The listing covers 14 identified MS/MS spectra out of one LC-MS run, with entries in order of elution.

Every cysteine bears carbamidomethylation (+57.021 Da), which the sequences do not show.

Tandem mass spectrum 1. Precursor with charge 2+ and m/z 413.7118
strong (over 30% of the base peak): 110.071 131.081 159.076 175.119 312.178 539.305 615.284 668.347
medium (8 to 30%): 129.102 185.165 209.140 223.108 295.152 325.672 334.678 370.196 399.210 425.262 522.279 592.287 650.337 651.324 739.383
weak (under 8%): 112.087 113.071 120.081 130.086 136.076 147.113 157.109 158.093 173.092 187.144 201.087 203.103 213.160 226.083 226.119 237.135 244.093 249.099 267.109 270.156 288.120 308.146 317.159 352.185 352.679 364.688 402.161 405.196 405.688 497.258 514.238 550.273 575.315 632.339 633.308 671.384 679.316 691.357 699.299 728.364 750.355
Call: SAENLHR
Confidence: confident
Other contenders: none
Fragment assignments: 175.119 -> y1; 312.178 -> y2; 425.262 -> y3; 539.305 -> y4; 270.156 -> y4 2+; 668.347 -> y5; 334.678 -> y5 2+; 739.383 -> y6; 370.196 -> y6 2+; 159.076 -> b2; 288.120 -> b3; 402.161 -> b4; 157.109 -> y1-H2O; 158.093 -> y1-NH3; 295.152 -> y2-NH3; 522.279 -> y4-NH3; 650.337 -> y5-H2O; 651.324 -> y5-NH3; 325.672 -> y5-H2O 2+; 131.081 -> a2; 405.196 -> prec-NH3 2+; 173.092 -> int. AE-CO; 201.087 -> int. AE; 226.083 -> int. EN-H2O; 244.093 -> int. EN; 110.071 -> Imm-H; 112.087 -> Imm-R-NH3

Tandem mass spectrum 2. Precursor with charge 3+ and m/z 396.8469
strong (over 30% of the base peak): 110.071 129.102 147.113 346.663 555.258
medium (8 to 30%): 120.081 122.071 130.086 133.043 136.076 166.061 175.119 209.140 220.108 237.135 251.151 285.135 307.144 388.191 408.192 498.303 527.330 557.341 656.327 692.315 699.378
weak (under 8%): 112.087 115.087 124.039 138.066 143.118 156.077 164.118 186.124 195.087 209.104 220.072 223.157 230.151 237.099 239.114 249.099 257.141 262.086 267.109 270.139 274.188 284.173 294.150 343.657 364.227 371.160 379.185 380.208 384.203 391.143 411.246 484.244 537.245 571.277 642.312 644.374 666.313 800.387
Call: ICDGTACHVR
Confidence: confident
Other contenders: none
Fragment assignments: 175.119 -> y1; 274.188 -> y2; 411.246 -> y3; 571.277 -> y4; 642.312 -> y5; 800.387 -> y7; 110.071 -> Imm-H; 112.087 -> Imm-R-NH3; 133.043 -> Imm-C(cam)

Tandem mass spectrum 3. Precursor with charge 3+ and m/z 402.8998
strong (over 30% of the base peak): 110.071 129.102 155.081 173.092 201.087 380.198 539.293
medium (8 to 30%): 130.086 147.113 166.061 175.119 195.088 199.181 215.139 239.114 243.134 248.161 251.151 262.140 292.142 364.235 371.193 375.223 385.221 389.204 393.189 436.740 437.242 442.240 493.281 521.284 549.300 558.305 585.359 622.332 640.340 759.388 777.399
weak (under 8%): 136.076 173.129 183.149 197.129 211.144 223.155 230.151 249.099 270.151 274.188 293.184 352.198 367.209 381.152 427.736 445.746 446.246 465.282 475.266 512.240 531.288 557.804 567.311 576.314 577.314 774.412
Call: LKDQHPIIDK
Confidence: probable
Other contenders: none
Fragment assignments: 147.113 -> y1; 262.140 -> y2; 375.223 -> y3; 585.359 -> y5; 293.184 -> y5 2+; 622.332 -> b5; 129.102 -> y1-H2O; 130.086 -> y1-NH3; 110.071 -> Imm-H
Apparently also in the isolation window: AEIIHTPGHTK (3+), giving 201.087 -> b2; 248.161 -> y2; 385.221 -> y3; 442.240 -> y4; 539.293 -> y5; 640.340 -> y6; 777.399 -> y7

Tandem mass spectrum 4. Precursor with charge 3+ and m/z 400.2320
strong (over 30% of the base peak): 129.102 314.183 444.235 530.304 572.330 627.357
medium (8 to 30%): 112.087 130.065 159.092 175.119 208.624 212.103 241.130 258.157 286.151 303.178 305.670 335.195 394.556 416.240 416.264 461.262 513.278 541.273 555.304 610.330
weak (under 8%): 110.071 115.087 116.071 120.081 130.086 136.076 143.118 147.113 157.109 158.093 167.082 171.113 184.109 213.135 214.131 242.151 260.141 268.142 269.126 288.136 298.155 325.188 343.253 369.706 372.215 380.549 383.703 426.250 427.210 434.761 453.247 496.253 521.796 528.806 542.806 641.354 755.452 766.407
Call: RTWKPNLQR
Confidence: confident
Other contenders: none
Fragment assignments: 175.119 -> y1; 303.178 -> y2; 416.264 -> y3; 530.304 -> y4; 627.357 -> y5; 314.183 -> y5 2+; 755.452 -> y6; 521.796 -> y8 2+; 258.157 -> b2; 444.235 -> b3; 572.330 -> b4; 335.195 -> b5 2+; 157.109 -> y1-H2O; 158.093 -> y1-NH3; 286.151 -> y2-NH3; 513.278 -> y4-NH3; 610.330 -> y5-NH3; 305.670 -> y5-NH3 2+; 241.130 -> b2-NH3; 427.210 -> b3-NH3; 555.304 -> b4-NH3; 766.407 -> b6-NH3; 383.703 -> b6-NH3 2+; 416.240 -> a3; 394.556 -> prec-NH3 3+; 184.109 -> int. PN-CO; 212.103 -> int. PN; 242.151 -> int. LQ; 260.141 -> int. TW-CO; 288.136 -> int. TW; 325.188 -> int. PNL; 453.247 -> int. PNLQ; 112.087 -> Imm-R-NH3; 159.092 -> Imm-W

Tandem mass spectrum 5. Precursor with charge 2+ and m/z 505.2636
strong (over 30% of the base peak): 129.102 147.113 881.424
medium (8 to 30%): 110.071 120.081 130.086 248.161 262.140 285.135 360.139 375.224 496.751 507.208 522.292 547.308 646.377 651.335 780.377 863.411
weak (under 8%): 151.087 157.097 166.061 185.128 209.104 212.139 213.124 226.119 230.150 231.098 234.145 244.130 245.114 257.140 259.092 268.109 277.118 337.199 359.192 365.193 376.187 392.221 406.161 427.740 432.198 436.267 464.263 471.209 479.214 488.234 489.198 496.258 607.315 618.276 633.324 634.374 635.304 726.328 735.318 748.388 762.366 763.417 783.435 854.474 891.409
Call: KTEEFLDK
Confidence: confident
Other contenders: none
Fragment assignments: 147.113 -> y1; 262.140 -> y2; 375.224 -> y3; 522.292 -> y4; 651.335 -> y5; 780.377 -> y6; 881.424 -> y7; 230.150 -> b2; 359.192 -> b3; 488.234 -> b4; 635.304 -> b5; 748.388 -> b6; 863.411 -> b7; 129.102 -> y1-H2O; 130.086 -> y1-NH3; 244.130 -> y2-H2O; 245.114 -> y2-NH3; 633.324 -> y5-H2O; 762.366 -> y6-H2O; 212.139 -> b2-H2O; 213.124 -> b2-NH3; 471.209 -> b4-NH3; 618.276 -> b5-NH3; 496.258 -> prec-H2O 2+; 496.751 -> prec-NH3 2+; 231.098 -> int. TE; 259.092 -> int. EE; 277.118 -> int. EF; 360.139 -> int. TEE; 376.187 -> int. FLD; 406.161 -> int. EEF; 507.208 -> int. TEEF; 120.081 -> Imm-F
Apparently also in the isolation window: GVAHVGLETK (2+), giving 157.097 -> b2; 248.161 -> y2; 365.193 -> b4; 464.263 -> b5; 547.308 -> y5; 646.377 -> y6; 783.435 -> y7; 854.474 -> y8

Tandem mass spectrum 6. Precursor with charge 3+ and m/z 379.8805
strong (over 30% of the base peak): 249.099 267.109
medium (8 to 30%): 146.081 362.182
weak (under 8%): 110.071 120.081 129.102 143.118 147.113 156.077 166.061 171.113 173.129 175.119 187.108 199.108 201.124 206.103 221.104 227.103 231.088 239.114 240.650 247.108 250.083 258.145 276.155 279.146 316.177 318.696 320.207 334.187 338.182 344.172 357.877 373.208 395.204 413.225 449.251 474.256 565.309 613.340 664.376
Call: SLHGIGVTPEK
Confidence: probable
Other contenders: none
Fragment assignments: 147.113 -> y1; 276.155 -> y2; 373.208 -> y3; 187.108 -> y3 2+; 474.256 -> y4; 201.124 -> b2; 338.182 -> b3; 395.204 -> b4; 565.309 -> b6; 664.376 -> b7; 129.102 -> y1-H2O; 258.145 -> y2-H2O; 173.129 -> a2; 110.071 -> Imm-H

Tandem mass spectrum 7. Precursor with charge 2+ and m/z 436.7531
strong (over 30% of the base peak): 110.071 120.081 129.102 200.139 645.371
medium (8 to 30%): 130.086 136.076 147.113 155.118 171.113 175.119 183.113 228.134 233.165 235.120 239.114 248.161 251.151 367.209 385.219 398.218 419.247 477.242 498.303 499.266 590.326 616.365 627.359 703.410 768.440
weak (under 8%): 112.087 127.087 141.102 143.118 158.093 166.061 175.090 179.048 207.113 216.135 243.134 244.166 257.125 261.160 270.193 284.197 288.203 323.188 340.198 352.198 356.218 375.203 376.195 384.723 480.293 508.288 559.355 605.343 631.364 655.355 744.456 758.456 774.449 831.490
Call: NLFLHTK
Confidence: confident
Other contenders: none
Fragment assignments: 147.113 -> y1; 248.161 -> y2; 385.219 -> y3; 498.303 -> y4; 645.371 -> y5; 323.188 -> y5 2+; 758.456 -> y6; 228.134 -> b2; 375.203 -> b3; 129.102 -> y1-H2O; 130.086 -> y1-NH3; 367.209 -> y3-H2O; 480.293 -> y4-H2O; 627.359 -> y5-H2O; 200.139 -> a2; 233.165 -> int. LF-CO; 239.114 -> int. HT; 251.151 -> int. LH; 261.160 -> int. LF; 352.198 -> int. LHT; 398.218 -> int. FLH; 499.266 -> int. FLHT; 110.071 -> Imm-H; 120.081 -> Imm-F

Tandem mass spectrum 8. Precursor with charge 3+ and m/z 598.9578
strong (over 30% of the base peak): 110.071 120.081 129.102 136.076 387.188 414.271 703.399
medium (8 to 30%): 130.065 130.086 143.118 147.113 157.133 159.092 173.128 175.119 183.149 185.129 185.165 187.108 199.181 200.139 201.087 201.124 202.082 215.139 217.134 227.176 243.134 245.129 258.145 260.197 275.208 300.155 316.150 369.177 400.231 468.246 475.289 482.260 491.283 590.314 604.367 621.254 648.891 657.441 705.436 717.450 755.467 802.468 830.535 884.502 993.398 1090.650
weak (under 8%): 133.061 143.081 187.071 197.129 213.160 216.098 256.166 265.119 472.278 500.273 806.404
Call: M[Oxidation]KETDWDAVLDTNLK
Confidence: confident
Other contenders: none
Fragment assignments: 147.113 -> y1; 260.197 -> y2; 475.289 -> y4; 590.314 -> y5; 703.399 -> y6; 802.468 -> y7; 621.254 -> b5; 993.398 -> b8; 129.102 -> y1-H2O; 130.086 -> y1-NH3; 159.092 -> Imm-W

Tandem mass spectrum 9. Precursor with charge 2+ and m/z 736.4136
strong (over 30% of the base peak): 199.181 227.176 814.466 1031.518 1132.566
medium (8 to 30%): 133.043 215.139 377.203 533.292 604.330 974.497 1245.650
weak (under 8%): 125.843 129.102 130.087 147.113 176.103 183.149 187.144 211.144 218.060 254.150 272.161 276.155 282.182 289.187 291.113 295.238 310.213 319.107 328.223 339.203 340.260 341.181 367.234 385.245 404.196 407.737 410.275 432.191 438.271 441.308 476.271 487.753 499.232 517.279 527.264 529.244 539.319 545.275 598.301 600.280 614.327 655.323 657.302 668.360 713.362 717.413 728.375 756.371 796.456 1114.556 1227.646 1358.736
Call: ILITGCPLAGVTEK
Confidence: confident
Other contenders: none
Fragment assignments: 147.113 -> y1; 276.155 -> y2; 377.203 -> y3; 476.271 -> y4; 533.292 -> y5; 604.330 -> y6; 717.413 -> y7; 814.466 -> y8; 407.737 -> y8 2+; 974.497 -> y9; 487.753 -> y9 2+; 1031.518 -> y10; 1132.566 -> y11; 1245.650 -> y12; 1358.736 -> y13; 227.176 -> b2; 340.260 -> b3; 441.308 -> b4; 129.102 -> y1-H2O; 130.087 -> y1-NH3; 796.456 -> y8-H2O; 1114.556 -> y11-H2O; 1227.646 -> y12-H2O; 614.327 -> y12-H2O 2+; 199.181 -> a2; 183.149 -> int. PL-CO; 187.144 -> int. IT-CO; 211.144 -> int. PL; 215.139 -> int. IT; 218.060 -> int. GC; 254.150 -> int. ITG-H2O; 272.161 -> int. ITG; 282.182 -> int. PLA; 310.213 -> int. LIT-H2O; 319.107 -> int. TGC; 328.223 -> int. LIT; 339.203 -> int. PLAG; 385.245 -> int. LITG; 432.191 -> int. ITGC; 438.271 -> int. PLAGV; 539.319 -> int. PLAGVT; 133.043 -> Imm-C(cam)

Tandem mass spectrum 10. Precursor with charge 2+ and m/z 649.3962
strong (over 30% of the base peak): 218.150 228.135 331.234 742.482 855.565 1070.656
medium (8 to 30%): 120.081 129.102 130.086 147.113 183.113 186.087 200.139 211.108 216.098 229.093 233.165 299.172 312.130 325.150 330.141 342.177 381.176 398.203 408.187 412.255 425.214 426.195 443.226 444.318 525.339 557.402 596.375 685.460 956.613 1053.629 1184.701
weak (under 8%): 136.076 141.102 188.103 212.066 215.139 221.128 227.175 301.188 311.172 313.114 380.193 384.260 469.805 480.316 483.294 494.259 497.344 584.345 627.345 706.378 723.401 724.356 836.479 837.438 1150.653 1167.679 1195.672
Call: INNTLGQILLAK
Confidence: confident
Other contenders: none
Fragment assignments: 147.113 -> y1; 218.150 -> y2; 331.234 -> y3; 444.318 -> y4; 557.402 -> y5; 685.460 -> y6; 742.482 -> y7; 855.565 -> y8; 956.613 -> y9; 1070.656 -> y10; 1184.701 -> y11; 228.135 -> b2; 342.177 -> b3; 443.226 -> b4; 129.102 -> y1-H2O; 130.086 -> y1-NH3; 469.805 -> y9-H2O 2+; 1053.629 -> y10-NH3; 1167.679 -> y11-NH3; 584.345 -> y11-NH3 2+; 211.108 -> b2-NH3; 325.150 -> b3-NH3; 425.214 -> b4-H2O; 426.195 -> b4-NH3; 724.356 -> b7-NH3; 837.438 -> b8-NH3; 200.139 -> a2; 186.087 -> int. GQ; 188.103 -> int. NT-CO; 215.139 -> int. TL; 216.098 -> int. NT; 227.175 -> int. IL; 229.093 -> int. NN; 299.172 -> int. LGQ; 312.130 -> int. NNT-H2O; 330.141 -> int. NNT; 412.255 -> int. LGQI

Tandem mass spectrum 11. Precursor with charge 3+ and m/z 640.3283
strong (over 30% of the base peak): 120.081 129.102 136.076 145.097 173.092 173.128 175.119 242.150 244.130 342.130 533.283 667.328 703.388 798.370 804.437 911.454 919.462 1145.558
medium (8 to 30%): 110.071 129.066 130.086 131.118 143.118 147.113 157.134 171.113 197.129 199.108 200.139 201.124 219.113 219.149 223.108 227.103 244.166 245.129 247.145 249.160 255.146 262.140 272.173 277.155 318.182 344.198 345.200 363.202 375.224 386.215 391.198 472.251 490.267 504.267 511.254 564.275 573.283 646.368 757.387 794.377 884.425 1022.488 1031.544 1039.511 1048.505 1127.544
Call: TAAFVVANPEDTGIFNPR
Confidence: confident
Other contenders: none
Fragment assignments: 175.119 -> y1; 272.173 -> y2; 386.215 -> y3; 533.283 -> y4; 646.368 -> y5; 703.388 -> y6; 804.437 -> y7; 919.462 -> y8; 1048.505 -> y9; 1145.558 -> y10; 573.283 -> y10 2+; 173.092 -> b2; 244.130 -> b3; 391.198 -> b4; 490.267 -> b5; 255.146 -> y2-NH3; 1127.544 -> y10-H2O; 564.275 -> y10-H2O 2+; 472.251 -> b5-H2O; 757.387 -> b8-NH3; 145.097 -> a2; 363.202 -> a4; 143.118 -> int. VA-CO; 171.113 -> int. VA; 199.108 -> int. PE-CO; 219.113 -> int. AF; 219.149 -> int. FV-CO; 227.103 -> int. PE; 247.145 -> int. FV; 318.182 -> int. AFV; 342.130 -> int. PED; 120.081 -> Imm-F

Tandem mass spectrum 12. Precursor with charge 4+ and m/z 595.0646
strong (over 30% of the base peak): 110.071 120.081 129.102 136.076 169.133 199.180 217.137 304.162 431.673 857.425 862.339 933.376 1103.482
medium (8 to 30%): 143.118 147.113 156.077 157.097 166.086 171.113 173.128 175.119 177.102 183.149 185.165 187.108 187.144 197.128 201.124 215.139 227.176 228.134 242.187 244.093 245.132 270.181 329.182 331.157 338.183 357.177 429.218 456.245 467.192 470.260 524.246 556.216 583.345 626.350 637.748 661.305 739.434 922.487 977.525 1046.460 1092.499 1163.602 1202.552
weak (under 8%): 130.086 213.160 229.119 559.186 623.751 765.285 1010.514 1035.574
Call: LMLNMIRPQYFIPVHGEYR
Confidence: probable
Other contenders: none
Fragment assignments: 175.119 -> y1; 338.183 -> y2; 524.246 -> y4; 661.305 -> y5; 331.157 -> y5 2+; 857.425 -> y7; 429.218 -> y7 2+; 1010.514 -> y16 2+; 245.132 -> b2; 217.137 -> a2; 110.071 -> Imm-H; 120.081 -> Imm-F; 136.076 -> Imm-Y

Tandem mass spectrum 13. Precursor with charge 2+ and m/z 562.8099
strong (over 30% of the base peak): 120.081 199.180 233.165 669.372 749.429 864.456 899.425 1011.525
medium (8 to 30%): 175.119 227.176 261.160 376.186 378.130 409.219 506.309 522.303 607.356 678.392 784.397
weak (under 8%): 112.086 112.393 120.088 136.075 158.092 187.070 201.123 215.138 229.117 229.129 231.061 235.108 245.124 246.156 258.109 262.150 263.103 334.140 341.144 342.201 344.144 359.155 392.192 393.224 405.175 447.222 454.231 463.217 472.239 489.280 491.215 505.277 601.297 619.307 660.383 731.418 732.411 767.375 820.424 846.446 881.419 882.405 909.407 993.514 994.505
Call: IFDAATLFAR
Confidence: confident
Other contenders: none
Fragment assignments: 175.119 -> y1; 246.156 -> y2; 393.224 -> y3; 506.309 -> y4; 607.356 -> y5; 678.392 -> y6; 749.429 -> y7; 864.456 -> y8; 1011.525 -> y9; 261.160 -> b2; 376.186 -> b3; 447.222 -> b4; 619.307 -> b6; 158.092 -> y1-NH3; 229.129 -> y2-NH3; 489.280 -> y4-NH3; 660.383 -> y6-H2O; 731.418 -> y7-H2O; 846.446 -> y8-H2O; 993.514 -> y9-H2O; 994.505 -> y9-NH3; 601.297 -> b6-H2O; 233.165 -> a2; 187.070 -> int. DA; 215.138 -> int. TL; 235.108 -> int. FD-CO; 258.109 -> int. DAA; 263.103 -> int. FD; 334.140 -> int. FDA; 359.155 -> int. DAAT; 405.175 -> int. FDAA; 112.086 -> Imm-R-NH3; 120.081 -> Imm-F
Apparently also in the isolation window: LIDDFIFSR (2+), giving 227.176 -> b2; 262.150 -> y2; 342.201 -> b3; 409.219 -> y3; 522.303 -> y4; 669.372 -> y5; 784.397 -> y6; 899.425 -> y7

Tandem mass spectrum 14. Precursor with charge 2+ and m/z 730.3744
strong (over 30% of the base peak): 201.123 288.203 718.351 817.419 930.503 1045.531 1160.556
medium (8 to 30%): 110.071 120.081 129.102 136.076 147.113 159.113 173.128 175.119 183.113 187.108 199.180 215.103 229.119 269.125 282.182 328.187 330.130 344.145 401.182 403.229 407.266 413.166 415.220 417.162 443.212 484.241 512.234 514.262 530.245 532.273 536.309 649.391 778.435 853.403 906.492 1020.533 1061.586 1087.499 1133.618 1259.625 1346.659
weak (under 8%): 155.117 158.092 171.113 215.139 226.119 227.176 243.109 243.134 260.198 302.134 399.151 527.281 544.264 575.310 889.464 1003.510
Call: LSVDDLVWEDIR
Confidence: confident
Other contenders: none
Fragment assignments: 175.119 -> y1; 288.203 -> y2; 403.229 -> y3; 532.273 -> y4; 718.351 -> y5; 817.419 -> y6; 930.503 -> y7; 1045.531 -> y8; 1160.556 -> y9; 1259.625 -> y10; 1346.659 -> y11; 201.123 -> b2; 415.220 -> b4; 530.245 -> b5; 158.092 -> y1-NH3; 514.262 -> y4-H2O; 183.113 -> b2-H2O; 282.182 -> b3-H2O; 512.234 -> b5-H2O; 173.128 -> a2; 159.113 -> int. SV-CO; 187.108 -> int. SV; 229.119 -> int. DL; 302.134 -> int. SVD; 330.130 -> int. VDD; 344.145 -> int. DDL; 417.162 -> int. SVDD; 443.212 -> int. VDDL
Apparently also in the isolation window: VDLLNQEIEFLK (2+), giving 147.113 -> y1; 215.103 -> b2; 260.198 -> y2; 328.187 -> b3; 407.266 -> y3; 536.309 -> y4; 649.391 -> y5; 778.435 -> y6; 906.492 -> y7; 1020.533 -> y8; 1133.618 -> y9

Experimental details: Proteolysis: trypsin. Which instrument and fragmentation? Orbitrap Exploris 480 and HCD.